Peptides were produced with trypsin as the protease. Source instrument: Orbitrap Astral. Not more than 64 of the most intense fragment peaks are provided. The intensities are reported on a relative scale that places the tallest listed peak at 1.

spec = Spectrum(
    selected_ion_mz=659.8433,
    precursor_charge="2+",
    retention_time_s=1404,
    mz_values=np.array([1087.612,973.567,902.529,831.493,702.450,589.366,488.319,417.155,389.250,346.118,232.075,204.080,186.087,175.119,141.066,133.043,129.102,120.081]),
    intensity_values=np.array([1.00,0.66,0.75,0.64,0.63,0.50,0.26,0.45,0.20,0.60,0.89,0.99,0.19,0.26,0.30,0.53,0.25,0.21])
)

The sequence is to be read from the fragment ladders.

Precursor (2+) at m/z 659.8433: neutral mass 1317.672 Da.

Reading the y ions from the C-terminus, with water plus a proton (19.018) as the start:
y1 175.119: +156.101 = R
y3 389.250: +214.131 = a gap (could be L/I + T, in either order)
y4 488.319: +99.069 = V
y5 589.366: +101.047 = T
y6 702.450: +113.084 = L/I
y7 831.493: +129.043 = E
y8 902.529: +71.036 = A
y9 973.567: +71.038 = A
y10 1087.612: +114.045 = N
Difference between MH+ and the last y ion: 231.07 = a gap (could be A + C(+57.02), in either order)

b series | from N-terminus | start H+ (1.007):
b2 232.075: +231.068 = a gap (could be A + C(+57.02), in either order)
b3 346.118: +114.043 = N
b4 417.155: +71.037 = A

These singly charged ions give only part of the sequence: <231.068>NAAELTV<214.131>R. L is written for L/I.

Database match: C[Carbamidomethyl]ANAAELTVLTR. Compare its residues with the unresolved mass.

The gap of 231.068 is C[Carbamidomethyl]A, calculated 231.068.
The gap of 214.131 is LT, calculated 214.132.
The whole peptide comes to 1317.671 Da, against 1317.672 measured.

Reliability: 99%
Ion assignments: 133.043: a1, 175.119: y1, 186.087: internal AN, 204.080: a2, 232.075: b2, 346.118: b3, 389.250: y3, 417.155: b4, 488.319: y4, 589.366: y5, 702.450: y6, 831.493: y7, 902.529: y8, 973.567: y9, 1087.612: y10